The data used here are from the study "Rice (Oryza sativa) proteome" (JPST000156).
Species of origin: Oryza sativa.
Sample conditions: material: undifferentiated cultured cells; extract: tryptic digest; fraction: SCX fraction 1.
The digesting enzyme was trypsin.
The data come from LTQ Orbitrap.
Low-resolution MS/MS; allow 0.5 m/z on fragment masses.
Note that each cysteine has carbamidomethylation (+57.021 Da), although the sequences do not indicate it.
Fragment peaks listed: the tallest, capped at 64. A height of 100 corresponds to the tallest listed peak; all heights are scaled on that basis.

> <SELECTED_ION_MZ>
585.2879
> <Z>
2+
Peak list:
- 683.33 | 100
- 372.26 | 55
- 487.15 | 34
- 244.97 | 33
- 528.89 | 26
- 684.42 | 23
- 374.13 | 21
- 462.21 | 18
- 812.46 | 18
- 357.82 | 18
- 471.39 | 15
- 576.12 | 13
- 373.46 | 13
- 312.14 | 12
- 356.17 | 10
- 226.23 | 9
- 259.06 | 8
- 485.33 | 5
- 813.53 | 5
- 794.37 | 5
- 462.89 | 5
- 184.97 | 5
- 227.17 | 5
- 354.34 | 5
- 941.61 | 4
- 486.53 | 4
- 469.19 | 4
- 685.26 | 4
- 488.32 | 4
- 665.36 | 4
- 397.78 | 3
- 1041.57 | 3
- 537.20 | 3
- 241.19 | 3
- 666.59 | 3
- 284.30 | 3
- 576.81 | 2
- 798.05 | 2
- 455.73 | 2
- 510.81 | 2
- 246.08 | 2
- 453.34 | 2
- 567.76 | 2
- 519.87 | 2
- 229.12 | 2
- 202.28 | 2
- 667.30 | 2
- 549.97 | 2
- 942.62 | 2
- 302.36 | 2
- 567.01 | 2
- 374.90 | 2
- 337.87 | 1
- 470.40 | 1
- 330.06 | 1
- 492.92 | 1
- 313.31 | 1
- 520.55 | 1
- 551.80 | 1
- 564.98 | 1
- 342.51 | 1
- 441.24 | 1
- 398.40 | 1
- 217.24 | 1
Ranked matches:
* (ac)-ADEEPVDPKK | almost certain
Modified residues: acetylation on the N-terminus
Chemical formula: C50H80N12O20
Error: +0.1 ppm
Explained intensity: 65%
Bonds covered: 5 of 9
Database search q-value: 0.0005
Observed mass: 1168.561 Da
Residues whose order the peaks leave open: P5-D7, P8-K10
Peak labels: 372.26 y3, 683.33 y6, 812.46 y7, 941.61 y8, 471.39 y8++, 528.89 y9++, 357.82 b3, 354.34 y3-H2O, 794.37 y7-H2O, 462.21 y8-H2O++, 487.15 b4 or y4, 576.12 precursor-H2O++, 373.46 y3 13C, 684.42 y6 13C, 813.53 y7 13C, 942.62 y8 13C